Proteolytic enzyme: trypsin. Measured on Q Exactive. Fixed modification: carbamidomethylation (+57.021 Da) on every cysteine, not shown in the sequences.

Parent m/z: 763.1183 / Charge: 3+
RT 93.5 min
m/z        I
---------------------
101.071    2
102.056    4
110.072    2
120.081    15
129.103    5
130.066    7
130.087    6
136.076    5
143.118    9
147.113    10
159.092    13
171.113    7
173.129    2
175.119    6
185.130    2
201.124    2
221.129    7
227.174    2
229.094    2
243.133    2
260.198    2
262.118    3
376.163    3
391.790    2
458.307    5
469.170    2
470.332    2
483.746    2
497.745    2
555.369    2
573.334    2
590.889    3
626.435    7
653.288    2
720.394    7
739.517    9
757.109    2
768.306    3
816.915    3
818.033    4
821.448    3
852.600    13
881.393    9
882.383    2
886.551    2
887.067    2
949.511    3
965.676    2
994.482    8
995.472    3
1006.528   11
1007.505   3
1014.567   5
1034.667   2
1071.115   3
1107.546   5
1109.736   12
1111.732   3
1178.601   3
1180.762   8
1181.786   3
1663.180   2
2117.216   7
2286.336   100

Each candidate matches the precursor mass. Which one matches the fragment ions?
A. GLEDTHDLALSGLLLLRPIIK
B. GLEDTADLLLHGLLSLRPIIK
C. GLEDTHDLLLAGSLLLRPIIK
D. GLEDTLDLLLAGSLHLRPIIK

C, peptide GLEDTHDLLLAGSLLLRPIIK. Count the b and y ions that match: 16 for A, 13 for B, 23 for C and 10 for D.

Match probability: 0.99
Fragment assignments:
E immonium	102.06
H immonium	110.07
y1-H2O	129.10
y1-NH3	130.09
a2	143.12
y1	147.11
b2	171.11
y2	260.20
y4	470.33
b9++	497.75
y10++	555.37
y11++	590.89
y5	626.44
b6	653.29
y6	739.52
precursor-H2O+++	757.11
b7	768.31
y15++	818.03
y7	852.60
b8	881.39
y16++	886.55
b18-NH3++	949.51
y8	965.68
b9	994.48
b19++	1014.57
b20++	1071.12
y10	1109.74
b11	1178.60
y11	1180.76
y19	2117.22